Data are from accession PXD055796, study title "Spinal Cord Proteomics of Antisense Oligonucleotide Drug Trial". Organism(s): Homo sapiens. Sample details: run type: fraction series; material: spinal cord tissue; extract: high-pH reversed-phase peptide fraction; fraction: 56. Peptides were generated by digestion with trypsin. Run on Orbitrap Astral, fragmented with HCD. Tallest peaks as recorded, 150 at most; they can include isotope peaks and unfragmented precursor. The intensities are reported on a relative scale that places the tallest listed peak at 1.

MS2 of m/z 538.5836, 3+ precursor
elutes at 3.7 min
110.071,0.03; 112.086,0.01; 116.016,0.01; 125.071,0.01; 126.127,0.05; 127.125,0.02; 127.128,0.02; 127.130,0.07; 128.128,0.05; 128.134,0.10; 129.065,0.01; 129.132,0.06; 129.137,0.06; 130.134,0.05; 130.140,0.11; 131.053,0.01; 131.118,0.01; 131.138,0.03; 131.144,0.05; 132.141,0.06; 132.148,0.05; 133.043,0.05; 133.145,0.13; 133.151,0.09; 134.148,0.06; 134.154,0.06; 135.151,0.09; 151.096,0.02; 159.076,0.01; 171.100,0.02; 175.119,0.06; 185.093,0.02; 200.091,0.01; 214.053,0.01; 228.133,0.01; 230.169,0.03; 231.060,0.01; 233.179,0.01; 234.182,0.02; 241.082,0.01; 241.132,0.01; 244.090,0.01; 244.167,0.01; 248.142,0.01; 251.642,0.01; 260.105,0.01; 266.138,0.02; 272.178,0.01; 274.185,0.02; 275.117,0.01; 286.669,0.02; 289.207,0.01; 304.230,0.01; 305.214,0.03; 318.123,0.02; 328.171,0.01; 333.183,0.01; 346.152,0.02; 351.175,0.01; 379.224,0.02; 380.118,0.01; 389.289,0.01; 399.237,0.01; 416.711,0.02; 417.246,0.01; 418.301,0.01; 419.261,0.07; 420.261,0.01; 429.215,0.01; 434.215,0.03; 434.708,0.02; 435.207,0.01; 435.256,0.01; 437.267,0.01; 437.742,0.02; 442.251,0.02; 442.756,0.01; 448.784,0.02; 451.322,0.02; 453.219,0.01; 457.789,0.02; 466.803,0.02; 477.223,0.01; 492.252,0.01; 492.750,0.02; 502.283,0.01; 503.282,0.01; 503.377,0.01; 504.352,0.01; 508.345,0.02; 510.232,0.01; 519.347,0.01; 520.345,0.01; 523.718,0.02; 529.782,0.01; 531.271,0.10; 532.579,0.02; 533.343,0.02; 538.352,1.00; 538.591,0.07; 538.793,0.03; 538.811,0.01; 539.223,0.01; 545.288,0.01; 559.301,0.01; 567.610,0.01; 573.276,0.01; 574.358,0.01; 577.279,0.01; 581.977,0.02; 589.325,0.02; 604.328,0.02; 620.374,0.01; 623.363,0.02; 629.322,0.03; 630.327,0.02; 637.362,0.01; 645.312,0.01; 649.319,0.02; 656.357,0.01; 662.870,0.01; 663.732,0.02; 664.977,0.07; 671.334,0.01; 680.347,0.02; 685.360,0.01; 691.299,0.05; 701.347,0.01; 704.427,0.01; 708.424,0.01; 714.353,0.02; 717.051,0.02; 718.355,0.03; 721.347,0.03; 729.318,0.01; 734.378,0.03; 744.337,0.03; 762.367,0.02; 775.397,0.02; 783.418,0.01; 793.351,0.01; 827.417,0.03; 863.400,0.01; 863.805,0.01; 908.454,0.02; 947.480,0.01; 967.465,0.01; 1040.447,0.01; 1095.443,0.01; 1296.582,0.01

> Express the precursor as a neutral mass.
The expression (m/z − 1.00728) × 3 evaluates to 1612.729 Da.

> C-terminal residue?
The residue is arginine (R).

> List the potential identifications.
1. [TMTpro]-WDDTTC[Carbamidomethyl]PVC[Carbamidomethyl]R - very likely

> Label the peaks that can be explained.
175.119 = y1, 434.215 = y3, 531.271 = y4, 266.138 = y4^2, 691.299 = y5, 346.152 = y5^2, 721.347 = b3, 318.123 = y2-NH3, 532.579 = precursor-H2O^3, 112.086 = immonium R-NH3, 133.043 = immonium C(cam), 305.214 = tag ion, 126.127 = reporter, 127.125 = reporter, 127.128 = reporter, 127.130 = reporter, 128.128 = reporter, 128.134 = reporter, 129.132 = reporter, 129.137 = reporter, 130.134 = reporter, 130.140 = reporter, 131.138 = reporter, 131.144 = reporter, 132.141 = reporter, 132.148 = reporter, 133.145 = reporter, 133.151 = reporter, 134.148 = reporter, 134.154 = reporter, 135.151 = reporter

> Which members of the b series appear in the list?
b3.

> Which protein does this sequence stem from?
BRCA1-associated protein (BRAP, Q7Z569), residues 295 to 304.